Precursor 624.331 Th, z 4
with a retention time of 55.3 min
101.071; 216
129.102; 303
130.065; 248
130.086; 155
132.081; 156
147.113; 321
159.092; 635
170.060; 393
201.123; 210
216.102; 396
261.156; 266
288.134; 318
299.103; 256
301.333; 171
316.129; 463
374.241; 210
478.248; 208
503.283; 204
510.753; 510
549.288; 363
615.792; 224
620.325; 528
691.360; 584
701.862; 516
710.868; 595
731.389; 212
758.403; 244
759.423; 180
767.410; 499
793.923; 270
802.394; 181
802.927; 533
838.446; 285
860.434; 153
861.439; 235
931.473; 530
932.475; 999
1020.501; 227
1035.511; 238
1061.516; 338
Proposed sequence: EGLQRGISLSHQNLAAQAAATTEK
Chance of being right: 90%
Monoisotopic mass: 2493.2936 Da
Explained intensity: 43%
Backbone bonds with an ion: 9 of 23
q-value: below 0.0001
Protein's organism: Mus musculus
Measured neutral mass: 2493.295 Da
Order not fixed by the main ion series: E1-N13, T21-E23
Annotated peaks:
147.113	y1+
478.248	y4+
549.288	y5+
620.325	y6+
691.360	y7+
710.868	b13++
767.410	b14++
802.927	b15++
838.446	b16++
129.102	y1-H2O+
130.086	y1-NH3+
802.394	y8-NH3+
701.862	b13-H2O++
758.403	b14-H2O++
793.923	b15-H2O++
101.071	immonium Q
Further peaks fit a co-eluting peptide: WEAEEVELNK, charge 2, m/z 623.80; its peaks: y2+ 261.156, b2+ 316.129, y3+ 374.241, y4+ 503.283, y6+ 731.389, y7+ 860.434, y8+ 931.473

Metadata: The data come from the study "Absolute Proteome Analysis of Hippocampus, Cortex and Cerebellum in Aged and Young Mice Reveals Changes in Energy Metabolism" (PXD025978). This one is from Mus musculus. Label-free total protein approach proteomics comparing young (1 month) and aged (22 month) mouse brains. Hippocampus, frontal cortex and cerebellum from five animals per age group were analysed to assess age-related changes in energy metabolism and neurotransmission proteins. Sample details: strain: C57BL/10J; extract: SDS lysate, MED FASP LysC and trypsin digest. The peptides come from proteins digested with trypsin. Instrument: Q Exactive HF; fragmentation: HCD.